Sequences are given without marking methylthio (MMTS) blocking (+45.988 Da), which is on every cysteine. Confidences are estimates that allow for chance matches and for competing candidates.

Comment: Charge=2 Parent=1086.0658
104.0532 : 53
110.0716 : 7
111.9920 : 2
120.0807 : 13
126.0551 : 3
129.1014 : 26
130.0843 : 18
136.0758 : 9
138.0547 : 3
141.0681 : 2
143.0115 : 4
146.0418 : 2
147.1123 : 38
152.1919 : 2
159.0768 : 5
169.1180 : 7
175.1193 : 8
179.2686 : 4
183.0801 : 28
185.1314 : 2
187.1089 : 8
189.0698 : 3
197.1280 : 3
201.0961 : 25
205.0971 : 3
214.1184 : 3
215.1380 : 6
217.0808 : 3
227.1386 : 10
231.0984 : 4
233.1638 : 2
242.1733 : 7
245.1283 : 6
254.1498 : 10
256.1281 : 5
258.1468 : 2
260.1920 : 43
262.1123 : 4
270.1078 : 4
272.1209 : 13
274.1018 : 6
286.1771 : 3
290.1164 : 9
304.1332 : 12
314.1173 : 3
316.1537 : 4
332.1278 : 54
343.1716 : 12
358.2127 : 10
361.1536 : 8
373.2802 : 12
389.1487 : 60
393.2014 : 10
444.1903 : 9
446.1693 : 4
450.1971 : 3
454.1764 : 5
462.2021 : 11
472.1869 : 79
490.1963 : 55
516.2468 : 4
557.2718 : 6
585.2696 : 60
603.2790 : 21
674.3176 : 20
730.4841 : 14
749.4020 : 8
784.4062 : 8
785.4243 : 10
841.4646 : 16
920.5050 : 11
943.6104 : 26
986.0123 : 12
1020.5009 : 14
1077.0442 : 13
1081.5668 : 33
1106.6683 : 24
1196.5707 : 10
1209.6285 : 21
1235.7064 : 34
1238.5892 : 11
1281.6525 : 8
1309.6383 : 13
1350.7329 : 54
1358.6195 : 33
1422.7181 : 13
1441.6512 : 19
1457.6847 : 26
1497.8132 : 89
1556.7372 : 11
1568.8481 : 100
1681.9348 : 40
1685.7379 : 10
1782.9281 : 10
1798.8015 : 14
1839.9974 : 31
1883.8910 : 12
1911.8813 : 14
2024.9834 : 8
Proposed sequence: (ac)-SAMGTLAFDEYGRPFLILK (confidence 99%)
Formula: C101H155N23O28S
Monoisotopic mass: 2170.1133 Da
Share of listed intensity explained: 70%
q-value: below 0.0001
Source protein: T-complex protein 1 subunit epsilon (CCT5, Q5F411)
Location: 2-20
Protein's organism: Gallus gallus
Measured neutral mass: 2170.117 Da
Order not fixed by the main ion series: S1-A2, G12-R13, P14-F15
Ions assigned: y13+ 1568.8481, y12+ 1497.8132, b5-H2O+ 472.1869, b6-H2O+ 585.2696, b4+ 389.1487, b5+ 490.1963, y11+ 1350.7329, b3+ 332.1278, M immonium 104.0532, y2+ 260.1920, y14+ 1681.9348, y1+ 147.1123, y10+ 1235.7064, y16+ 1839.9974, y1-H2O+ 129.1014, y8+ 943.6104, y9+ 1106.6683, b6+ 603.2790, b7+ 674.3176, b13+ 1441.6512, y1-NH3+ 130.0843, y14++ 841.4646, y6+ 730.4841, F immonium 120.0807, precursor-H2O++ 1077.0442, y3+ 373.2802, y17++ 986.0123, a3+ 304.1332, a5+ 462.2021, y16++ 920.5050, int(PFL) 358.2127, b15+ 1685.7379, Y immonium 136.0758, int(MGT) 290.1164, y12++ 749.4020, a4+ 361.1536, b18+ 2024.9834, int(PF) 245.1283, int(TL) 215.1380, int(GT) 159.0768, int(MG) 189.0698, int(TLA) 286.1771, b3-H2O+ 314.1173, int(TL-H2O) 197.1280
Probable co-eluting peptide: LSADTEVVCGAPSIYLDFAR (2+), giving y1+ 175.1193, y9+ 1081.5668, y11+ 1209.6285, y12+ 1358.6195, y13+ 1457.6847

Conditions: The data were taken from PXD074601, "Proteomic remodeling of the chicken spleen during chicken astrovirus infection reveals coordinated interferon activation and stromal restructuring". This one is from Gallus gallus. Recorded for this sample: strain: specific-pathogen-free White Leghorn; material: spleen; time: 4 days post-infection. The protease used was trypsin. Run on Q Exactive.